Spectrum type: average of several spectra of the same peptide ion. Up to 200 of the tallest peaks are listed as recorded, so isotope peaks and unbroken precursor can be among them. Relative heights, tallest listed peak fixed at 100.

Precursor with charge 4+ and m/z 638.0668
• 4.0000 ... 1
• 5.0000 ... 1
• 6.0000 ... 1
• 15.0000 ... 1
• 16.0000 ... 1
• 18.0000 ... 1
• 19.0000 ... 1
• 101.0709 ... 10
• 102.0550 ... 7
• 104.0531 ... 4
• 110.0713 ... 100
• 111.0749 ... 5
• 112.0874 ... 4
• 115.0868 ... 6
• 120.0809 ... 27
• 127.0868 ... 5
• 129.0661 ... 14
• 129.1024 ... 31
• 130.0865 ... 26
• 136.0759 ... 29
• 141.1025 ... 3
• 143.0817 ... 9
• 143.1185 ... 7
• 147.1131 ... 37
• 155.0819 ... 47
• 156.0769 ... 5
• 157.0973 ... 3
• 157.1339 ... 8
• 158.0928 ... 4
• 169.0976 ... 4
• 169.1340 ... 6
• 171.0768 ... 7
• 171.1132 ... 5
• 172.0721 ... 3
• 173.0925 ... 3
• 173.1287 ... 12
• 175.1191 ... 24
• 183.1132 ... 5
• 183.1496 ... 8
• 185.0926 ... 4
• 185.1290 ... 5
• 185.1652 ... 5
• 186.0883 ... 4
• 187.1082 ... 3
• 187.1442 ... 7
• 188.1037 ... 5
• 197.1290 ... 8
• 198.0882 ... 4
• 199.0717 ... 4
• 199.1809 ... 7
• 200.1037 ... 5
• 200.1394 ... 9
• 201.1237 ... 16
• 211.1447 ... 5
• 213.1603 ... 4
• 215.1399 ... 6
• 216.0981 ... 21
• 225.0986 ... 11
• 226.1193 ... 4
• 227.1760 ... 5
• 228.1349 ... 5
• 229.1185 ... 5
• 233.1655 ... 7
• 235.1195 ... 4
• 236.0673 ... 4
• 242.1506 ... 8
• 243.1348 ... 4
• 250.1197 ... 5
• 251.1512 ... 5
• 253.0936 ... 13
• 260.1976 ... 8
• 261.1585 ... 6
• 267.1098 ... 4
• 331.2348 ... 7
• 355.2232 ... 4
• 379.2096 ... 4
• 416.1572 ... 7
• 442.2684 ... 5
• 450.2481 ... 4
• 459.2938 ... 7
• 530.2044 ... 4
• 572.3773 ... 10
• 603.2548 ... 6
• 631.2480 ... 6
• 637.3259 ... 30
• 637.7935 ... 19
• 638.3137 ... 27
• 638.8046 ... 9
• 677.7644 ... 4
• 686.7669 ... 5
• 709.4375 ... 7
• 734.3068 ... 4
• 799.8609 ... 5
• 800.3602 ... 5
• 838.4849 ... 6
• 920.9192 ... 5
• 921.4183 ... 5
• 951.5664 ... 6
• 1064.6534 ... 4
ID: TNYDHPSAM[Oxidation]DHSLLLEHLQALK [secure, 99%]
Elemental formula: C111H173N31O36S
Calculated mass: 2548.2380 Da
Explained intensity: 59%
Protein match: Uridine kinase (udk, P0A8F4)
Position in protein: 64-85
Species: Escherichia coli
Residues whose order the peaks leave open: T1-N2, Y3-H5, P6-S12
Interpreted peaks: 101.07: Imm-Q, 102.06: Imm-E, 104.05: Imm-M, 110.07: Imm-H, 111.07: Imm-H isotope, 129.10: y1-H2O, 130.09: y1-NH3, 136.08: Imm-Y, 147.11: y1, 157.10: int PS-CO, 157.13: int AL-CO, 173.13: int SL-CO, 183.11: int SL-H2O, 185.09: int PS, 185.13: int AL, 188.10: a2, 198.09: b2-H2O, 199.07: b2-NH3, 199.18: int LL-CO, 200.10: int QA, 201.12: int SL, 215.14: int LE-CO, 216.10: b2, 225.10: int HS, 227.18: int LL, 235.12: int HP, 242.15: int LQ, 243.13: int LE, 251.15: int HL, 253.09: int DH, 260.20: y2, 267.11: int EH, 331.23: y3, 355.22: y6(2+), 379.21: int HLQ, 416.16: int YDH, 442.27: y4-NH3, 450.25: int HLQA, 459.29: y4, 530.20: int NYDH, 572.38: y5, 603.25: a5, 631.25: b5, 677.76: b12-H2O(2+), 686.77: b12(2+), 709.44: y6, 734.31: b13-H2O(2+), 838.48: y7, 920.92: b16(2+), 921.42: b16(2+) isotope, 951.57: y8, 1064.65: y9

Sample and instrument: Source species: Escherichia coli. Tandem mass spectra were obtained by HCD.